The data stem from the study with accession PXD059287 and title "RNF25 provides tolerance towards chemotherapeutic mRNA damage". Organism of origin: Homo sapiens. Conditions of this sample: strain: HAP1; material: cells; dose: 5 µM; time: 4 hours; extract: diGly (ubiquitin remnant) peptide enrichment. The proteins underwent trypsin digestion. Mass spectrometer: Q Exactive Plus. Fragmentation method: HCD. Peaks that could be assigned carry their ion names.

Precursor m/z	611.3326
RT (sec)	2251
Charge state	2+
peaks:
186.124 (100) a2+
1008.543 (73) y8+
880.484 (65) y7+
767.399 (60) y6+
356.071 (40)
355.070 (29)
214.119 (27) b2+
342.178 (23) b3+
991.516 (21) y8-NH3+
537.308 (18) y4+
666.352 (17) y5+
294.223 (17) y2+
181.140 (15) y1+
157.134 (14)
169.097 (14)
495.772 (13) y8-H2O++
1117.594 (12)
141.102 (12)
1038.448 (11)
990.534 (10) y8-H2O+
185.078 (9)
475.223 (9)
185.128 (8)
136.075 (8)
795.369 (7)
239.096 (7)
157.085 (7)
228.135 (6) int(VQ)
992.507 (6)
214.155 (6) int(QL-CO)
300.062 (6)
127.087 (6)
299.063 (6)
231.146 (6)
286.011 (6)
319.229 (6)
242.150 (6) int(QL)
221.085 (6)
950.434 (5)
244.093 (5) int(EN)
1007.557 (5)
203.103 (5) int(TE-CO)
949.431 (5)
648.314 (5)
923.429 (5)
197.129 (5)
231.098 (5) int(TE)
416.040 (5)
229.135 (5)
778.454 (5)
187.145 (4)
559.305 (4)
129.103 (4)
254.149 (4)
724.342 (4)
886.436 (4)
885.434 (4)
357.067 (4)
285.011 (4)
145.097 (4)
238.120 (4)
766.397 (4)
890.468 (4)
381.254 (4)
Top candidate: NVQLTENEIR[+6.0201] (secure, 99%)
PTMs: a heavy SILAC label on R10; Elemental formula: C44[13C]6H86N16O19; Calculated mass: 1220.6456 Da; Mass error: +4.1 ppm; Bond coverage: 7 of 9; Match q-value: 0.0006; Protein: Serine/threonine-protein phosphatase PP1-alpha catalytic subunit (PPP1CA, P62136); Residues: 27-36; Protein's organism: Homo sapiens